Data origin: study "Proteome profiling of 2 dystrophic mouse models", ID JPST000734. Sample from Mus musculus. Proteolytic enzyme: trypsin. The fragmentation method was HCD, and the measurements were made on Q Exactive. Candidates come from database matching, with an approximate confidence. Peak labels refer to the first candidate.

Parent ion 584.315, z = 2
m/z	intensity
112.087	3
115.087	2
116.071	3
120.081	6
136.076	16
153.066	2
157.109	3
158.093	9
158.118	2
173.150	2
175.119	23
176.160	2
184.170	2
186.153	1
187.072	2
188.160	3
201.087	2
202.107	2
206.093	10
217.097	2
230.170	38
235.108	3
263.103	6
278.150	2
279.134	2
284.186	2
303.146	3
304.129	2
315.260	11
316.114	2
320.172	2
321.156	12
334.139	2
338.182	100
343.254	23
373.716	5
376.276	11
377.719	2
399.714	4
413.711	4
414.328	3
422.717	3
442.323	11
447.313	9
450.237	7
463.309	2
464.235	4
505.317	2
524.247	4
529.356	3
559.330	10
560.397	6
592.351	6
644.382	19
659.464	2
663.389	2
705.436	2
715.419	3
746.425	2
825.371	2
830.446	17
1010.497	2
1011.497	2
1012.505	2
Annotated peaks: [(175.119, "y1 +R"), (338.182, "y2 +Y"), (524.247, "y4 +AD"), (825.371, "y7 +VSD"), (343.254, "b1 +(tmt)-L"), (442.323, "b2 +V"), (529.356, "b3 +S"), (644.382, "b4 +D"), (715.419, "b5 +A"), (830.446, "b6 +D"), (157.109, "y1-18"), (158.093, "y1-17"), (320.172, "y2-18"), (321.156, "y2-17"), (315.260, "a1"), (414.328, "a2"), (187.072, "int(DA)"), (112.087, "imm(R-17)"), (136.076, "imm(Y)"), (230.170, "tag ion")]
Suggested sequence: (tmt)-LVSDADYR (confidence 0.99)
Formula: C48[13C]4H83N12[15N]O17
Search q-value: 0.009
Protein: Nebulin (Neb, A0A571BF58)
Order taken from the database: none